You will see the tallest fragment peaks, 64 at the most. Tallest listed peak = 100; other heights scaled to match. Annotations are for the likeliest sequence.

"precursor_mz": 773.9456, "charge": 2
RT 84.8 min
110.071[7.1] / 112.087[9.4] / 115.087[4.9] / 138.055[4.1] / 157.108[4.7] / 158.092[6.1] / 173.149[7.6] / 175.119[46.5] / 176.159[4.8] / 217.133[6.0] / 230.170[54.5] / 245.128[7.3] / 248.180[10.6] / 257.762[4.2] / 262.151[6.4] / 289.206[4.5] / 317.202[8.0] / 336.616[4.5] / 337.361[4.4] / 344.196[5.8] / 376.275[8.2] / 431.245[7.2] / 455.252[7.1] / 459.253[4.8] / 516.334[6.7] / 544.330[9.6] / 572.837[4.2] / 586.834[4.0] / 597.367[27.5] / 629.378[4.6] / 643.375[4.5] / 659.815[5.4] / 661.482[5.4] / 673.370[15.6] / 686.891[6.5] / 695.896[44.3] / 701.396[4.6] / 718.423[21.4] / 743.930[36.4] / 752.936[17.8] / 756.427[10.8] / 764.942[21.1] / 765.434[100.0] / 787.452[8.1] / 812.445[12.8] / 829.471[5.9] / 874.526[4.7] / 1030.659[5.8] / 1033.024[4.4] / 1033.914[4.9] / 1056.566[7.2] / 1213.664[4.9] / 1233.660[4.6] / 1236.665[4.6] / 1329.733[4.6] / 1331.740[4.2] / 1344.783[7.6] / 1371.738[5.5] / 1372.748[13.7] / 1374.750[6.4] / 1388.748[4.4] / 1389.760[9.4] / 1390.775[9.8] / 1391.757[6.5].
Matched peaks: 175.12 is y1, 262.15 is y2, 718.42 is y6, 874.53 is y7, 317.20 is b1, 431.25 is b3, 544.33 is b4, 673.37 is b5, 829.47 is b6, 586.83 is b9^2+, 643.38 is b10^2+, 686.89 is b11^2+, 157.11 is y1-H2O, 158.09 is y1-NH3, 701.40 is y6-NH3, 1213.66 is y11-NH3, 812.45 is b6-NH3, 455.25 is b7-NH3^2+, 1056.57 is b8-NH3, 289.21 is a1, 516.33 is a4, 764.94 is parent-H2O^2+, 765.43 is parent-NH3^2+, 217.13 is PF-CO internal, 245.13 is PF internal, 344.20 is PFV internal, 112.09 is R-NH3 immonium, 230.17 is intact tag
Peptide call: (tmt)-SGGIERPFVLSR [99%]
Mods: a TMT 6/10/11-plex tag on the N-terminus; Theoretical neutral mass: 1545.8830 Da; Precursor mass error: -4.1 ppm; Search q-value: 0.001; Protein: Neutral alpha-glucosidase AB (Ganab, Q8BHN3); Protein positions: 591-602; Organism: Mus musculus

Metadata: The sample was prepared from Mus musculus. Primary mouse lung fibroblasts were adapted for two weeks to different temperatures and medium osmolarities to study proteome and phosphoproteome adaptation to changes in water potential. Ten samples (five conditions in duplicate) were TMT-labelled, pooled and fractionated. Conditions of this sample: material: primary lung fibroblasts; tmt channels: control, hypoosmotic, hyperosmotic, low temperature, high temperature (duplicates) mixed in one run. The sample was digested using trypsin. Which instrument and fragmentation? Q Exactive and HCD.